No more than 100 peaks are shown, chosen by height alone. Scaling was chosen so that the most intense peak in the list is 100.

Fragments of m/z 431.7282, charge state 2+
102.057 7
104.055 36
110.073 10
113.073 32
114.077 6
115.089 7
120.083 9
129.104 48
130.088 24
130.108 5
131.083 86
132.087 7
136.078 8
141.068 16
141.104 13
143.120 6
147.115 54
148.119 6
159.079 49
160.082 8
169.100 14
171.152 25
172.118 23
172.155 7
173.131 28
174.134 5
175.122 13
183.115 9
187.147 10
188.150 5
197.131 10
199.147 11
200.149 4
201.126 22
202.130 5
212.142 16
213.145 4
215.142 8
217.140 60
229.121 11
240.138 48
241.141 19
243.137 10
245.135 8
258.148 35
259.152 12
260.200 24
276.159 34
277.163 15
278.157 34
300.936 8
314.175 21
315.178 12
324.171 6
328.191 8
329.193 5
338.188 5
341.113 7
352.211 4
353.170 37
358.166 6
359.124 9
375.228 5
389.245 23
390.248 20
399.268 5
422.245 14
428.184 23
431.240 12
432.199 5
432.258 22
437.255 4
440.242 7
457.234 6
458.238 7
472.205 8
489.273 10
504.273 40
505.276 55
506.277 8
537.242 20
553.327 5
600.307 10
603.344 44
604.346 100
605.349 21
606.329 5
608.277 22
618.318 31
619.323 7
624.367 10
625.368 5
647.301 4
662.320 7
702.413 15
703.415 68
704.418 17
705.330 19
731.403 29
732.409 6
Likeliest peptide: MLENDLK (secure)
Modified residues: none | Formula: C36H63N9O13S | Intensity explained: 20% | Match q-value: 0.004 | Protein match: ATP-dependent DNA helicase RecQ (BTBSAS_110092, A0A1D2LUS6) | Position in protein: 1-7 | Organism: Brochothrix thermosphacta | Precursor neutral mass: 861.442 Da
Matched peaks:
mz,ion
102.057,imm(E)
104.055,imm(M)
129.104,y1-H2O
130.088,y1-NH3
130.108,y1-H2O isotope
147.115,y1
148.119,y1 isotope
217.140,a2
245.135,b2
260.200,y2
375.228,y3
489.273,y4
600.307,y5-H2O
618.318,y5
619.323,y5 isotope
731.403,y6
732.409,y6 isotope

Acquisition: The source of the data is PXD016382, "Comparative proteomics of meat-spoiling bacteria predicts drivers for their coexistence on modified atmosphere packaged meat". Recorded for this sample: material: bacterial cells; medium: meat simulation medium; time: exponential growth phase. Proteolytic enzyme: trypsin. Acquisition details: instrument Q Exactive HF-X, fragmentation HCD.